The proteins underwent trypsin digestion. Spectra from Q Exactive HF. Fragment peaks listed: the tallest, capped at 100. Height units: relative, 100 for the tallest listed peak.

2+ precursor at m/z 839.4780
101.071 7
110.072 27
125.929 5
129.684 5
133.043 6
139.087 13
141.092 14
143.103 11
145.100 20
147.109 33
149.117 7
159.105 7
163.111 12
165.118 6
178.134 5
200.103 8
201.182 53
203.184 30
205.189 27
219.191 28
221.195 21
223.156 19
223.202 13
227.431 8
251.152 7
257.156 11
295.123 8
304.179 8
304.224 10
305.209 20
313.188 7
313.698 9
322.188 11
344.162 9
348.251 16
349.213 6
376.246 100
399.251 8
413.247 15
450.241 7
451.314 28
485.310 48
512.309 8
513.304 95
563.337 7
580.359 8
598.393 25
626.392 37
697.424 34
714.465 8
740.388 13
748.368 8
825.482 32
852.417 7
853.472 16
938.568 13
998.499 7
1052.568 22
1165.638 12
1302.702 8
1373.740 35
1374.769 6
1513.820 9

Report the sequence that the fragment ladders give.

Given a precursor m/z of 839.4780 and a charge of 2+, the neutral mass equals 1676.941 Da.

y series from the C-terminal end, starting value H2O + H+ (19.018):
y1 451.314: +432.296 = K(+304.21)
y2 580.359: +129.045 = E
y3 740.388: +160.029 = C(+57.02)
y4 853.472: +113.084 = L/I
y6 1052.568: +199.096 = a gap that could be A + Q
y7 1165.638: +113.070 = L/I
y8 1302.702: +137.064 = H
Whole peptide (MH+) minus the last y ion: 375.25 = A with the terminal +304.21

Beginning at a proton (1.007), read the b ions from the N-terminus:
b1 376.246: +375.239 = A with the terminal +304.21
b2 513.304: +137.058 = H
b3 626.392: +113.088 = L/I
b4 697.424: +71.032 = A
b5 825.482: +128.058 = Q
b6 938.568: +113.086 = L/I
What is left from the last b ion to MH+ less water: 721.37 = a gap, not read here

Peptide match (+304.21)-AHIAQLC(+57.02)EK(+304.21); calc. mass 1676.949 Da. Note that the steps do not separate L from I.

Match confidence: 0.99
Peak identities:
376.25,b1
513.30,b2
485.31,a2
626.39,b3
697.42,b4
825.48,b5
451.31,y1
110.07,imm(H)
598.39,a3
1052.57,y6
305.21,cleaved tag
348.25,a1
853.47,y4
413.25,b5(2+)
740.39,y3
938.57,b6
1165.64,y7
322.19,HIA internal
580.36,y2
200.10,AQ internal
1302.70,y8
450.24,HIAQ internal
563.34,y2-NH3
101.07,imm(Q)
133.04,imm(C(cam))
349.21,b4(2+)